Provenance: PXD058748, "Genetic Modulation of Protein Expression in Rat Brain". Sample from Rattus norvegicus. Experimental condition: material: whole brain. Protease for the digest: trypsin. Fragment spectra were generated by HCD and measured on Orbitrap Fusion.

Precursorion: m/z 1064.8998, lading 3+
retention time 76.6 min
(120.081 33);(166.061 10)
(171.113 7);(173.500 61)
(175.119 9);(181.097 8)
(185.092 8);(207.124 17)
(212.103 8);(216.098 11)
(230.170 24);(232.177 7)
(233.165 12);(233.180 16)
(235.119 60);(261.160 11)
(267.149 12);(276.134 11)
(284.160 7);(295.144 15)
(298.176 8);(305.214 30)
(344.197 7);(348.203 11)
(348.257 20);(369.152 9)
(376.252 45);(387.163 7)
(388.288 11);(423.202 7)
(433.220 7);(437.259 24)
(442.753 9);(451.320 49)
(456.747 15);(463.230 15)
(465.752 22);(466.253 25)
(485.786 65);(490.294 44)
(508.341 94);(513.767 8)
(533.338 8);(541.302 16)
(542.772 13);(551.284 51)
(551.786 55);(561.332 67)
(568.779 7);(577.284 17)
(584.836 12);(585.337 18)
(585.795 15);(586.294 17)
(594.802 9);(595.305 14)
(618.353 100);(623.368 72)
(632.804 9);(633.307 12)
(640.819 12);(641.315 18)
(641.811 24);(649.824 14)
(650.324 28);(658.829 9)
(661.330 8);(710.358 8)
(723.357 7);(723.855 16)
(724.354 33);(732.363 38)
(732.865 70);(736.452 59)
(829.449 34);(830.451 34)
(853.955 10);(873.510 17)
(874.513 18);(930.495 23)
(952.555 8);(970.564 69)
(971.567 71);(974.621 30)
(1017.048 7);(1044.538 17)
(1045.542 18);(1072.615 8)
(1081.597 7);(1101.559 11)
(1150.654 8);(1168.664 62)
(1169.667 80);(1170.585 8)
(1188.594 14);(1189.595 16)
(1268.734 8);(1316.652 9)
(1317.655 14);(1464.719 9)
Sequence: [TMTpro]-ANAGPNTNGSQFFITTVPTPHLDGK[TMTpro]
How sure: secure, 99%
Other possibilities: -
Theoretical neutral mass: 3191.6861 Da
Mass error: -2.7 ppm
Matched intensity: 62%
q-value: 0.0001
What each peak is: {"120.081": "immonium F", "207.124": "PH-CO internal", "212.103": "PN internal", "216.098": "NT internal", "233.165": "FI-CO internal", "235.119": "PH internal", "261.160": "FI internal", "267.149": "FF-CO internal", "276.134": "QF internal", "295.144": "FF internal", "298.176": "TVP internal", "305.214": "cleaved tag", "348.203": "PHL internal", "348.257": "a1", "376.252": "b1", "387.163": "NTNG internal", "423.202": "QFF internal", "433.220": "PTPH internal", "437.259": "y5++", "451.320": "y1", "463.230": "PHLD internal", "485.786": "y6++", "490.294": "b2", "508.341": "y2", "533.338": "a3", "561.332": "b3", "584.836": "y8++", "618.353": "b4", "623.368": "y3", "661.330": "PTPHLD internal", "736.452": "y4", "829.449": "b6", "830.451": "b6 iso1", "873.510": "y5", "874.513": "y5 iso1", "930.495": "b7", "952.555": "y6-H2O", "970.564": "y6", "971.567": "y6 iso1", "1044.538": "b8", "1045.542": "b8 iso1", "1101.559": "b9", "1150.654": "y8-H2O", "1168.664": "y8", "1169.667": "y8 iso1", "1170.585": "b10-H2O", "1188.594": "b10", "1189.595": "b10 iso1", "1316.652": "b11"}